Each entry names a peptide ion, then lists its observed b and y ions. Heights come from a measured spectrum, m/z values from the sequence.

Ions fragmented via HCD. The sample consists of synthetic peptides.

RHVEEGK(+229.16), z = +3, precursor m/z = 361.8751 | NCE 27
(433.297, 100%)(y2)  (294.167, 89%)(b2)
(562.340, 63%)(y3)  (261.643, 48%)(b4^2)
(393.236, 36%)(b3)  (376.276, 25%)(y1)
(522.278, 22%)(b4)  (691.382, 15%)(y4)
(147.587, 13%)(b2^2)  (326.164, 13%)(b5^2)
(197.121, 12%)(b3^2)  (217.152, 11%)(y2^2)

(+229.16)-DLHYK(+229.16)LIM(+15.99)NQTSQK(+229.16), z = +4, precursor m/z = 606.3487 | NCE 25
(577.660, 100%)(b10^3)  (591.366, 84%)(y3)
(692.414, 62%)(y4)  (611.343, 55%)(b11^3)
(504.334, 33%)(y2)  (376.276, 29%)(y1)
(496.960, 22%)(b8^3)  (671.418, 19%)(b7^2)
(534.974, 18%)(b9^3)  (410.253, 14%)(b6^3)
(744.936, 14%)(b8^2)  (865.987, 14%)(b10^2)
(640.354, 13%)(b12^3)  (447.948, 12%)(b7^3)
(801.958, 12%)(b9^2)  (296.187, 9%)(y3^2)
(558.334, 9%)(b5^2)  (614.876, 9%)(b6^2)
(916.511, 8%)(b11^2)  (346.711, 7%)(y4^2)
(372.559, 6%)(b5^3)  (595.340, 6%)(b3)
(683.040, 6%)(b13^3)  (934.516, 6%)(y6)
(252.671, 5%)(y2^2)  (345.197, 5%)(b1)
(298.174, 4%)(b3^2)  (410.740, 4%)(y5^2)
(820.473, 4%)(y5)  (1081.551, 4%)(y7)
(379.705, 2%)(b4^2)  (467.761, 2%)(y6^2)
(832.992, 2%)(y10^2)  (458.281, 1%)(b2)
(914.524, 1%)(y11^2)  (960.027, 1%)(b12^2)

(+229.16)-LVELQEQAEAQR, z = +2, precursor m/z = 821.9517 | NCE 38
(343.254, 100%)(b1)  (571.365, 59%)(b3)
(175.119, 50%)(y1)  (374.215, 47%)(y3)
(442.323, 42%)(b2)  (684.449, 25%)(b4)
(812.508, 22%)(b5)  (1300.649, 18%)(y11)
(702.353, 17%)(y6)  (1072.538, 17%)(y9)
(1201.581, 16%)(y10)  (941.551, 13%)(b6)
(574.294, 9%)(y5)  (959.454, 9%)(y8)
(303.178, 8%)(y2)  (831.396, 8%)(y7)
(1069.609, 8%)(b7)  (503.257, 6%)(y4)
(1269.689, 6%)(b9)  (1140.646, 4%)(b8)
(1340.726, 2%)(b10)

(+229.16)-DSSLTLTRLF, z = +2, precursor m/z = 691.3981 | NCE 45
(733.393, 100%)(b5)  (519.261, 94%)(b3)
(632.345, 92%)(b4)  (345.197, 78%)(b1)
(1037.599, 38%)(y9)  (432.229, 31%)(b2)
(552.317, 24%)(b8^2)  (846.477, 23%)(b6)
(279.170, 19%)(y2)  (166.086, 17%)(y1)
(435.271, 17%)(y3)  (536.319, 13%)(y4)
(947.525, 12%)(b7)  (750.451, 10%)(y6)
(649.403, 9%)(y5)  (950.567, 7%)(y8)
(863.535, 6%)(y7)  (608.859, 3%)(b9^2)

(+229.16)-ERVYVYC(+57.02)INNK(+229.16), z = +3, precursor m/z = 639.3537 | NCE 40
(604.362, 100%)(y3)  (376.276, 52%)(y1)
(490.319, 51%)(y2)  (600.308, 45%)(b7^2)
(389.226, 34%)(b4^2)  (520.292, 34%)(b6^2)
(717.446, 31%)(y4)  (258.161, 28%)(b2^2)
(877.476, 27%)(y5)  (438.761, 26%)(b5^2)
(876.514, 25%)(b5)  (1039.577, 22%)(b6)
(777.446, 19%)(b4)  (713.871, 13%)(b9^2)
(1199.608, 13%)(b7)  (359.213, 9%)(b1)
(515.314, 9%)(b2)  (656.850, 8%)(b8^2)
(307.695, 7%)(b3^2)  (570.308, 6%)(y7^2)
(614.382, 6%)(b3)  (770.893, 4%)(b10^2)
(779.424, 4%)(y10^2)  (1139.608, 4%)(y7)
(1426.735, 4%)(b9)  (1312.692, 3%)(b8)
(1302.671, 2%)(y8)  (1540.778, 2%)(b10)
(1557.841, 1%)(y10)

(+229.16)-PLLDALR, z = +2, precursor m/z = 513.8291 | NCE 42
(359.240, 100%)(y3)  (175.119, 91%)(y1)
(668.418, 86%)(b4)  (440.307, 28%)(b2)
(739.455, 27%)(b5)  (553.391, 14%)(b3)
(474.267, 7%)(y4)  (288.203, 6%)(y2)
(587.351, 6%)(y5)  (700.435, 6%)(y6)
(327.223, 2%)(b1)

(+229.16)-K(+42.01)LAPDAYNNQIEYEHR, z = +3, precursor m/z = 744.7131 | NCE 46
(400.276, 100%)(b1)  (513.360, 74%)(b2)
(584.397, 68%)(b3)  (796.477, 47%)(b5)
(175.119, 40%)(y1)  (312.178, 30%)(y2)
(604.284, 12%)(y4)  (867.514, 12%)(b6)
(733.326, 9%)(y5)  (441.220, 5%)(y3)
(846.410, 5%)(y6)  (200.642, 4%)(b1^2)
(974.469, 2%)(y7)  (1088.512, 2%)(y8)
(292.702, 1%)(b3^2)